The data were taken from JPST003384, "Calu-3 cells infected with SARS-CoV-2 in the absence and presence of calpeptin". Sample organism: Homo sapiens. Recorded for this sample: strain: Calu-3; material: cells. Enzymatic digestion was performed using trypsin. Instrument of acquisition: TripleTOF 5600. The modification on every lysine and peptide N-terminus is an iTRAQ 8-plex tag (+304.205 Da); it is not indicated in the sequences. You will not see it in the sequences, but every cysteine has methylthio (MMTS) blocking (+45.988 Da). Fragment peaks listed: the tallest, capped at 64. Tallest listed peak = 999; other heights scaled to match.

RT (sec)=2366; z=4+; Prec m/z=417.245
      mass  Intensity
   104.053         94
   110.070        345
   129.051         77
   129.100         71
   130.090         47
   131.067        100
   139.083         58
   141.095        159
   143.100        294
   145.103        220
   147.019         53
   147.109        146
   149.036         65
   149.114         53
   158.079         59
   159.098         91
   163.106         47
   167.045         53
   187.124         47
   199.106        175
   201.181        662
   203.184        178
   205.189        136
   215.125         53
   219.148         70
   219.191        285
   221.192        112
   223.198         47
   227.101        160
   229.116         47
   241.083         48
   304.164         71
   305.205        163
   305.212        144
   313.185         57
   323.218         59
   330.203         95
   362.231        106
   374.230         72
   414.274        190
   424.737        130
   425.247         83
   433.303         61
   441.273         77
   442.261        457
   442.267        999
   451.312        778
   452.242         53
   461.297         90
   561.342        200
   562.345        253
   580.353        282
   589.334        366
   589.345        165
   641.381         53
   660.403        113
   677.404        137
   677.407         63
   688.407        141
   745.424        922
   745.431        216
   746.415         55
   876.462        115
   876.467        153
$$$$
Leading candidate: HFVGMLPEK 99%
Formula: C63[13C]14H124N18[15N]2O18S
Calculated mass: 1664.9534 Da
Intensity explained: 40%
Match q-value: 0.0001
From protein: Destrin (DSTN, P60981)
Position in protein: 70-78
Neutral mass: 1664.951 Da
Order not shown by the fragments: none
Labelled peaks: 442.267 (b1); 451.312 (y1); 110.070 (Imm-H); 580.353 (y2); 562.345 (y2-H2O); 745.431 (b4); 561.342 (a2); 414.274 (a1); 589.345 (b2); 876.467 (b5); 305.212 (intact tag); 688.407 (b3); 660.403 (a3); 330.203 (y3-H2O^2+); 104.053 (Imm-M); 304.164 (int FVG); 677.407 (y3); 433.303 (y1-H2O)